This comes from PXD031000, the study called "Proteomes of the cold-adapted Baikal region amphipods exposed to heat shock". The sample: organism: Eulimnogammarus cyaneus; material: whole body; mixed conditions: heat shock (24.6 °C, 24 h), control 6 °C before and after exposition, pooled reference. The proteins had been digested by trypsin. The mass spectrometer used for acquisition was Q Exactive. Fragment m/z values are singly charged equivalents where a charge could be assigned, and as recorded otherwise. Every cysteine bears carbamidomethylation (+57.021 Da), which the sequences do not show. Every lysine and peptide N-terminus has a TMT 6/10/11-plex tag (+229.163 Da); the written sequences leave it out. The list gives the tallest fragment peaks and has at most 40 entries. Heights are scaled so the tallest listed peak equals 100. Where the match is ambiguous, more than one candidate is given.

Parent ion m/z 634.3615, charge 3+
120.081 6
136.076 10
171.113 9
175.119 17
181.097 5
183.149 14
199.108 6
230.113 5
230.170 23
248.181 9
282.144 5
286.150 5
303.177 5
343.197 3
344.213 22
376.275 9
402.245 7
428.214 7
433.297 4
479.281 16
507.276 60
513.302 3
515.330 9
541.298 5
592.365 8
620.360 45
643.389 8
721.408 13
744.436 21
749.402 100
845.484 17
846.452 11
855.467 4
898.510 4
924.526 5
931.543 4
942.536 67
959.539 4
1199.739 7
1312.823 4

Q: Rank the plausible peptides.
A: NYLEPIPTTQLVQR, probability 99%

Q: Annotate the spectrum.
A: 136.076 Y immonium, 171.113 int PT-CO, 175.119 y1, 181.097 int PT-H2O, 199.108 int PT, 230.113 int TQ, 230.170 intact tag, 286.150 y2-NH3, 303.177 y2, 343.197 int TQL, 344.213 b1, 402.245 y3, 428.214 int PTTQ, 479.281 a2, 507.276 b2, 515.330 y4, 541.298 int PTTQL, 592.365 a3, 620.360 b3, 643.389 y5, 721.408 a4, 744.436 y6, 749.402 b4, 845.484 y7, 846.452 b5, 924.526 y8-H2O, 931.543 a6, 942.536 y8, 959.539 b6